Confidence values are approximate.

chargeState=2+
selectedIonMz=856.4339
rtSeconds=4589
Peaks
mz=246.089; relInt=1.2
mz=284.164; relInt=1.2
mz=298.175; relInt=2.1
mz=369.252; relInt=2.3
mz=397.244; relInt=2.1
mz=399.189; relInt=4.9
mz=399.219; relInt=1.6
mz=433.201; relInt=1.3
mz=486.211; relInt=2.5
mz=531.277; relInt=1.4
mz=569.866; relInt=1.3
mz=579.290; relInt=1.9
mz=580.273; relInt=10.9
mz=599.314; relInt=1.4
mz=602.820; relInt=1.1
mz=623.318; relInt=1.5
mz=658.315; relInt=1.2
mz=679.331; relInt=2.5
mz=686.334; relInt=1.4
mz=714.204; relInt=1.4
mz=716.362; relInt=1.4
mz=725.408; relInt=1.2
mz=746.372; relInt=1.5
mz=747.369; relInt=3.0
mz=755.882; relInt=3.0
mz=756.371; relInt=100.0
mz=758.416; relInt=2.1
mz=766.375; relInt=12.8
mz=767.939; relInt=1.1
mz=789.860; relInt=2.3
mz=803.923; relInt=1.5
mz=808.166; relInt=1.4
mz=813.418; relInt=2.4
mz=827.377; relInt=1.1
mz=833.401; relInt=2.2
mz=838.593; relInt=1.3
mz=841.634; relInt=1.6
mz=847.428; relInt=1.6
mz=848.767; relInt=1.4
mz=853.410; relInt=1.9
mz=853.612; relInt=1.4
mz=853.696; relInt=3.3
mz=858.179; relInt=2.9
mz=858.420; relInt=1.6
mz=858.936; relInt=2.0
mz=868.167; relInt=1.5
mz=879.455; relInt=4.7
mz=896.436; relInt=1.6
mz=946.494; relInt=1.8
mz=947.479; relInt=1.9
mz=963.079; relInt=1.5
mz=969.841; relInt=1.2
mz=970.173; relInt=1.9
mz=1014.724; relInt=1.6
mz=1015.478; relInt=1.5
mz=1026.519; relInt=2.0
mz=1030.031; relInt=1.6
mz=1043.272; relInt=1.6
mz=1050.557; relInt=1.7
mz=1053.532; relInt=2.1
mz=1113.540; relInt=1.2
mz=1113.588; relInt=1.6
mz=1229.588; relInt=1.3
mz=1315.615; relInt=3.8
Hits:
1. SLPVSDSFLSVFEQ(deam)R (confidence 0.98)
Share of listed intensity explained: 69%
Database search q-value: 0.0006
Protein: Complement component C8 gamma chain (C8G, A0A3Q1MRQ2)
Location: 304-318
Protein's organism: Bos taurus
Neutral mass: 1710.853 Da
Matched peaks: b3 at 298.175 | a4 at 369.252 | b4 at 397.244 | int. PVSD at 399.189 | y3 at 433.201 | y4 at 580.273 | b6 at 599.314 | y11(2+) at 658.315 | y5 at 679.331 | b7 at 686.334 | y13-H2O(2+) at 747.369 | y13(2+) at 756.371 | y6 at 766.375 | y14-H2O(2+) at 803.923 | b8 at 833.401 | precursor-H2O(2+) at 847.428 | y7 at 879.455 | b9 at 946.494 | y8 at 1026.519 | y9 at 1113.540 | y11 at 1315.615

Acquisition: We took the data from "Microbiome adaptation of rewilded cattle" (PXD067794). Organism(s): Bos taurus. Conditions of this sample: material: feces; setting: rewilded free-ranging herd, forest and coastal foraging; extract: microbial cell protein, in-gel tryptic digest. Enzyme used for proteolysis: trypsin. Acquisition instrument: timsTOF Pro.